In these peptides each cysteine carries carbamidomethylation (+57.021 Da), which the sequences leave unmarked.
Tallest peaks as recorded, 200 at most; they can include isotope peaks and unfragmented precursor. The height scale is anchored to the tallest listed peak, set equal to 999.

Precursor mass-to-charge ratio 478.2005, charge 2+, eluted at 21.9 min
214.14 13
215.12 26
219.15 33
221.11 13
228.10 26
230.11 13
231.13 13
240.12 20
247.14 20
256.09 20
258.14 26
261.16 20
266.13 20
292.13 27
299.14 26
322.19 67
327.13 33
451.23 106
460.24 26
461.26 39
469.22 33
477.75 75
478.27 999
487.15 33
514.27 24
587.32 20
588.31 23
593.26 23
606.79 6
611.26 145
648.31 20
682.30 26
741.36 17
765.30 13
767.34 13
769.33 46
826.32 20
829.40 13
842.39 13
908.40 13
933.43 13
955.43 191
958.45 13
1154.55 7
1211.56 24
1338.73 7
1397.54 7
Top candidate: EGSACEFR
Estimated confidence: very high, 99%
Molecular formula: C38H58N12O15S; Monoisotopic mass: 954.3865 Da; Cleavages seen: 4 of 7; From protein: trypsin (CFI, A0A8K9XLC9); Residues: 277-284; Taxon: Oncorhynchus mykiss
Assignments: 256.09 [b3-H2O] | 327.13 [b4-H2O] | 451.23 [y3] | 611.26 [y4] | 682.30 [y5] | 769.33 [y6]

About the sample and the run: Taxonomy: Oncorhynchus mykiss. The protease used was trypsin. Tandem mass spectra were obtained on TripleTOF 5600.